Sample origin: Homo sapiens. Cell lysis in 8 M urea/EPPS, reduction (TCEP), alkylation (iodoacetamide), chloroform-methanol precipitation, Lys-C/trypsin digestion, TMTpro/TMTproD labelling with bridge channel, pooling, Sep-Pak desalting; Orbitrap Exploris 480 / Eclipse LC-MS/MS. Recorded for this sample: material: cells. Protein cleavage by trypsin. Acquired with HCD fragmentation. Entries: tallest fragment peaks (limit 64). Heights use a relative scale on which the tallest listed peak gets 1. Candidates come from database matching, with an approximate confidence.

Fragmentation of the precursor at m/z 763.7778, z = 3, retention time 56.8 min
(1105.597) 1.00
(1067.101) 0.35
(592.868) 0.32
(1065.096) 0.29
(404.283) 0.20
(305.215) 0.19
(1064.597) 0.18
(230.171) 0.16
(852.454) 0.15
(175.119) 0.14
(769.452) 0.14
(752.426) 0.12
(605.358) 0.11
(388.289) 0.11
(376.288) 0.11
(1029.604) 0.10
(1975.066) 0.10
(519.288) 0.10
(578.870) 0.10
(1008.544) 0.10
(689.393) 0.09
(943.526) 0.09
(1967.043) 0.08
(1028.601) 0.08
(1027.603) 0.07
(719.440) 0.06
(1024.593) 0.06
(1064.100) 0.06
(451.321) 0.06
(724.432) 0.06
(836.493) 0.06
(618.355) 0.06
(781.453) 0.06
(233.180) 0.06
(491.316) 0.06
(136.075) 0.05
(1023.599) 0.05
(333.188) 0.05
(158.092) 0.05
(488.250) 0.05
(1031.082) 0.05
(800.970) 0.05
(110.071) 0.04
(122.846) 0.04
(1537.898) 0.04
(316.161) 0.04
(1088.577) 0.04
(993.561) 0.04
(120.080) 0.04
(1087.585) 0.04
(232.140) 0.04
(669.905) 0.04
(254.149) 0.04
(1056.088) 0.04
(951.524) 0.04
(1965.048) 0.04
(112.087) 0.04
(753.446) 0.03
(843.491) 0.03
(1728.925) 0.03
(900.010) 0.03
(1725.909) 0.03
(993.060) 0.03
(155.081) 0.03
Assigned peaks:
- 175.12: y1 +R
- 232.14: y2 +G
- 333.19: y3 +T
- 519.29: y5 +SV
- 618.36: y6 +V
- 689.39: y7 +A
- 852.45: y8 +Y
- 951.52: y9 +V
- 1008.54: y10 +G
- 1105.60: y11 +P
- 1537.90: y12 +K[+304.2071]
- 769.45: y12(2+)
- 900.01: y14(2+) +NF
- 943.53: y15(2+) +S
- 404.28: b1 +[+304.2071]-V
- 491.32: b2 +S
- 605.36: b3 +N
- 752.43: b4 +F
- 592.87: b5(2+) +K[+304.2071]
- 669.91: b7(2+) +PG
- 719.44: b8(2+) +V
- 800.97: b9(2+) +Y
- 836.49: b10(2+) +A
- 1029.60: b14(2+)
- 158.09: y1-NH3
- 316.16: y3-NH3
- 1087.59: y11-H2O
- 1088.58: y11-NH3
- 376.29: a1
- 724.43: a4
- 155.08: int(PG)
- 254.15: int(PGV)
- 488.25: int(PGVYA)
- 781.45: int(SNFK[+304.2071])
- 112.09: Imm-R-NH3
- 120.08: Imm-F
- 136.08: Imm-Y
- 305.22: whole tag
First choice: [+304.2071]-VSNFK[+304.2071]PGVYAVSVTGR
Conf.: secure
Modifications: a TMTpro tag on the N-terminus and a TMTpro tag on K5; Molecular formula: C92[13C]14H171N23[15N]4O28; Calculated mass: 2288.3138 Da; Intensity explained: 64%; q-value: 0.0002; Residues whose order the peaks leave open: S12-V13